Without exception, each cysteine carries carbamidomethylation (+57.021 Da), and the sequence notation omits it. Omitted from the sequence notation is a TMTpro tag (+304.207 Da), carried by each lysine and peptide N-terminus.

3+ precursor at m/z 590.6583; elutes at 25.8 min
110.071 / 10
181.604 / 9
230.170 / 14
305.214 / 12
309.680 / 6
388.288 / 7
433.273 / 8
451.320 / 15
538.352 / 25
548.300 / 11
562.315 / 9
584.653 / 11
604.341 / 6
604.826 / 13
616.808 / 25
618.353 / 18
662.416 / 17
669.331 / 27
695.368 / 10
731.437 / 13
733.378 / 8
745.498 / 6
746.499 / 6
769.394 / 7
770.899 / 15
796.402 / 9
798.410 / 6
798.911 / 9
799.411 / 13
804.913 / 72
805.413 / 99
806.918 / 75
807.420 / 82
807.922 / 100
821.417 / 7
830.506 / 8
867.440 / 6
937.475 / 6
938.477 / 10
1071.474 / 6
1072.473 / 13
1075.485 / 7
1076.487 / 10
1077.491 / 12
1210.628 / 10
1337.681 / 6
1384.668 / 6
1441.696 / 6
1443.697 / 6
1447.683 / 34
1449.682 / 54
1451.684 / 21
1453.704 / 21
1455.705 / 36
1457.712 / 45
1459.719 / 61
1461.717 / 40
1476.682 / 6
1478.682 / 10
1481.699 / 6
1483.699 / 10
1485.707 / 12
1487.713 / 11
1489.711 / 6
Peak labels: nothing assigned
Candidate: unknown
Observed mass: 1768.953 Da

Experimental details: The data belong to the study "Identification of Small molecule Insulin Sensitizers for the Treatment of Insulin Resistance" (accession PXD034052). Origin (species): Mus musculus. Reduction, alkylation, SP3 cleanup, trypsin/Lys-C digestion, TMTpro-16plex labelling, pooling, basic pH reverse-phase fractionation (24 fractions, 12 analysed), stage-tip desalting, LC-MS/MS on Orbitrap Eclipse. Conditions of this sample: multiplex: pooled TMTpro-16plex channels of mixed experimental conditions. Protease used: trypsin. Mass spectrometer Orbitrap Eclipse, fragmentation HCD.